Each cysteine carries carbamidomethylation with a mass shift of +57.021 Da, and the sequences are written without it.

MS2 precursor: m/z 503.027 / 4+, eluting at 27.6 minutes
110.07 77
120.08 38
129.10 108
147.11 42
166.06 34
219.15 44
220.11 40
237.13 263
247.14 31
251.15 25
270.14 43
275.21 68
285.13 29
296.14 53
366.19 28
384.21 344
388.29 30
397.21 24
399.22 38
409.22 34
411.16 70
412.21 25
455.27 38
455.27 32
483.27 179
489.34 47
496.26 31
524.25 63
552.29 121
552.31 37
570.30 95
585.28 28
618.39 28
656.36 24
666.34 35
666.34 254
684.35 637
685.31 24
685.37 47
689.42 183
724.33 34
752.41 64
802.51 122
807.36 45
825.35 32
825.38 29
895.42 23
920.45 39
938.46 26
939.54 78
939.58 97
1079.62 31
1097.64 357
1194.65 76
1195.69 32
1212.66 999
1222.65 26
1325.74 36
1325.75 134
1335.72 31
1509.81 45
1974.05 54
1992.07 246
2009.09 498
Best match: VHFVSNIDGTHIAETLKK (prob. 99%)
Bonds covered: 15 of 17
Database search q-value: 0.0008
From protein: Glucose-6-phosphate isomerase (MS3_00010312, A0A922LMY1)
Residues: 155-172
Species: Schistosoma haematobium
Measured neutral mass: 2008.079 Da
Residues whose order the peaks leave open: V1-H2, G9-T10
Fragment assignments:
* 110.07 = imm(H)
* 120.08 = imm(F)
* 129.10 = y1-H2O
* 147.11 = y1
* 219.15 = internal-FV-CO
* 237.13 = b2
* 247.14 = internal-FV
* 275.21 = y2
* 285.13 = internal-HF
* 296.14 = internal-GTH
* 366.19 = b3-H2O
* 384.21 = b3
* 388.29 = y3
* 399.22 = b7++
* 409.22 = internal-GTHI
* 411.16 = internal-DGTH
* 483.27 = b4
* 489.34 = y4
* 552.29 = b5-H2O
* 570.30 = b5
* 618.39 = y5
* 666.34 = b6-H2O
* 684.35 = b6
* 689.42 = y6
* 802.51 = y7
* 895.42 = b8-NH3
* 939.58 = y8
* 1079.62 = y10-H2O
* 1097.64 = y10
* 1194.65 = y11-H2O
* 1212.66 = y11
* 1325.74 = y12
* 1509.81 = y14-NH3
* 2009.09 = precursor

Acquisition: Sample origin: Schistosoma haematobium. First in-depth proteomic characterisation of Schistosoma haematobium extracts that interact with the host: adult excretory/secretory products, adult tegument, egg excretory/secretory products and soluble egg antigens. Adult ES, tegument and egg ES were fractionated by OFFGEL electrophoresis into 24 fractions per replicate, while soluble egg antigen samples were digested in solution; numbers of replicates differ between extracts. Experimental condition: strain: Egyptian strain. Peptides were generated by digestion with trypsin. The peptides were measured on TripleTOF 5600.